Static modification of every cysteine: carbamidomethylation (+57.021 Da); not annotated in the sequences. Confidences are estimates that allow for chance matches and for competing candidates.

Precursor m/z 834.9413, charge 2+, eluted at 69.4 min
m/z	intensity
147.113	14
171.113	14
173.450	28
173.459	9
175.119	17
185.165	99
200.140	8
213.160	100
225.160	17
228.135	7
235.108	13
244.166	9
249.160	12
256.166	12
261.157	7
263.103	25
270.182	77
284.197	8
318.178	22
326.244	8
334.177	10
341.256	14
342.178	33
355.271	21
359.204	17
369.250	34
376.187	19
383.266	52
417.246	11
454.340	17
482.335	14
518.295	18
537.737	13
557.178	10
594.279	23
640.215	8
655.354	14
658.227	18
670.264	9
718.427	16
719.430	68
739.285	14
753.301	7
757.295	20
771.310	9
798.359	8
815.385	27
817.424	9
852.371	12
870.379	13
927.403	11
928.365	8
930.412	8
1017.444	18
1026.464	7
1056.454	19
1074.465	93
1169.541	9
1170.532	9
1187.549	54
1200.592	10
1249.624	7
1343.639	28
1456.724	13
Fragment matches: 147.11 [y1 +K], 261.16 [y2 +N], 318.18 [y3 +G], 417.25 [y4 +V], 518.30 [y5 +T], 655.35 [y6 +H], 815.39 [y7 +C], 930.41 [y8 +D], 1017.44 [y9 +S], 1074.47 [y10 +G], 537.74 [y10^2], 1187.55 [y11 +I], 594.28 [y11^2], 1343.64 [y13 +GV], 1456.72 [y14 +I], 213.16 [b2 +IV], 326.24 [b3 +I], 383.27 [b4 +G], 482.34 [b5 +V], 798.36 [y7-17], 1056.45 [y10-18], 1169.54 [y11-18], 1170.53 [y11-17], 185.17 [a2], 355.27 [a4], 454.34 [a5], 171.11 [internal-IG], 270.18 [internal-VIG], 369.25 [internal-VIGV]
Peptide call: IVIGVIGSDCHTVGNK
How sure: confident, 99%
Next best: none close
Mods: only the fixed ones; Chemical formula: C71H121N21O23S; Matched intensity: 62%; Protein match: Glutamate mutase sigma subunit (glmS, Q8RHY7); Residues: 6-21; Neutral mass: 1667.868 Da; Order taken from the database: I1-V2

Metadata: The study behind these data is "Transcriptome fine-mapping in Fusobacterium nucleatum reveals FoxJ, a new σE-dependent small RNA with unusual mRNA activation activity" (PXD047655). In terms of species, the sample is from Fusobacterium nucleatum subsp. nucleatum ATCC 23726. Sample conditions: strain: ATCC 23726; material: cells; genome: NZ_CP028109.1. Protein digestion was performed with trypsin. The instrument in this experiment was Orbitrap Fusion; ions were fragmented by HCD.